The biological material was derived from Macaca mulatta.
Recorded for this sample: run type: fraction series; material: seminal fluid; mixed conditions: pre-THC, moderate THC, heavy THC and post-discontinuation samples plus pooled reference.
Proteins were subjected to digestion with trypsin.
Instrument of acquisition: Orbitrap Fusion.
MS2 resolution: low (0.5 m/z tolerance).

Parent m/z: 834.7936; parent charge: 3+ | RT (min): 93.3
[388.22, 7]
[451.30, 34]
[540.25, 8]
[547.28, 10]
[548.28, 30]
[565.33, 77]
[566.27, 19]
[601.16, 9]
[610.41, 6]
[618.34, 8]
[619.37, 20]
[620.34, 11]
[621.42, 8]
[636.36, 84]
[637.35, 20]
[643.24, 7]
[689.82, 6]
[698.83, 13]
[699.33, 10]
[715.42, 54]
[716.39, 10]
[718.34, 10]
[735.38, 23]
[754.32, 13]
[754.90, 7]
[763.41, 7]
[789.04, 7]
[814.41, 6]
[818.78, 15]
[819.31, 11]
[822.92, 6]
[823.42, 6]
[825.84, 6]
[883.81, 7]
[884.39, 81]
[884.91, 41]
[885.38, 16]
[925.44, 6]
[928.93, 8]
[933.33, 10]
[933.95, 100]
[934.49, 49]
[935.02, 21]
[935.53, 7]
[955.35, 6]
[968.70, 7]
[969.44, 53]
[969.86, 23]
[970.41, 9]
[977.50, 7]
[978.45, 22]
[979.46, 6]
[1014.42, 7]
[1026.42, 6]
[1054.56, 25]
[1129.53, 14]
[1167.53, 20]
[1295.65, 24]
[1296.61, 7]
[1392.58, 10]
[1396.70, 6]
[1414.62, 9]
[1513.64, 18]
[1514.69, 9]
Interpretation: [+304.2071]-GSQTNYVLQTEELVANK[+304.2071] - very strong, 99%
Elemental formula: C97[13C]14H182N24[15N]4O36; Theoretical neutral mass: 2501.3623 Da; Intensity explained: 59%; Stretches of unproven order: G1-Y6, E12-L13
Explained peaks:
[388.22, 7] n/a
[451.30, 34] y1
[540.25, 8] n/a
[547.28, 10] y2-18
[548.28, 30] y2-17
[565.33, 77] y2
[566.27, 19] y2 isotope
[601.16, 9] n/a
[610.41, 6] n/a
[618.34, 8] y3-18
[619.37, 20] y3-17
[620.34, 11] n/a
[621.42, 8] n/a
[636.36, 84] y3
[637.35, 20] y3 isotope
[643.24, 7] n/a
[689.82, 6] b10-18(2+)
[698.83, 13] b10(2+)
[699.33, 10] n/a
[715.42, 54] n/a
[716.39, 10] n/a
[718.34, 10] y4-17
[735.38, 23] y4
[754.32, 13] b11-18(2+)
[754.90, 7] n/a
[763.41, 7] b11(2+)
[789.04, 7] n/a
[814.41, 6] n/a
[818.78, 15] b12-18(2+)
[819.31, 11] n/a
[822.92, 6] n/a
[823.42, 6] n/a
[825.84, 6] n/a
[883.81, 7] n/a
[884.39, 81] b13(2+)
[884.91, 41] n/a
[885.38, 16] n/a
[925.44, 6] n/a
[928.93, 8] n/a
[933.33, 10] n/a
[933.95, 100] b14(2+)
[934.49, 49] n/a
[935.02, 21] n/a
[935.53, 7] n/a
[955.35, 6] b6
[968.70, 7] n/a
[969.44, 53] b15(2+)
[969.86, 23] n/a
[970.41, 9] n/a
[977.50, 7] y6
[978.45, 22] n/a
[979.46, 6] n/a
[1014.42, 7] n/a
[1026.42, 6] n/a
[1054.56, 25] b7
[1129.53, 14] n/a
[1167.53, 20] b8
[1295.65, 24] b9
[1296.61, 7] b9 isotope
[1392.58, 10] n/a
[1396.70, 6] b10
[1414.62, 9] n/a
[1513.64, 18] n/a
[1514.69, 9] n/a